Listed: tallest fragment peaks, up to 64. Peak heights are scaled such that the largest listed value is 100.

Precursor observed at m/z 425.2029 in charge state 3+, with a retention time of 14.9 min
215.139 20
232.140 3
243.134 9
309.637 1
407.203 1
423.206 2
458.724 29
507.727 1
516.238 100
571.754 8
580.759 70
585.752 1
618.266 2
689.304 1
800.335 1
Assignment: LEDARAPC[+57.0215]EGR
Probability: 0.99
Alternatives: -
PTMs: carbamidomethylation on C8
Elemental formula: C50H84N18O19S
Calculated mass: 1272.5881 Da
Precursor error: -1.0 ppm
Explained intensity: 98%
Stretches of unproven order: P7-E9, G10-R11
Identified fragments: y2 at 232.14, y5 at 618.27, y5^2 at 309.64, y6 at 689.30, y7^2 at 423.21, y8^2 at 458.72, y9^2 at 516.24, y10^2 at 580.76, b2 at 243.13, y9-NH3^2 at 507.73, y10-H2O^2 at 571.75, a2 at 215.14

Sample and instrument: Experimental condition: run type: standard. For these spectra the fragmentation method was HCD. Origin: chemical peptide synthesis.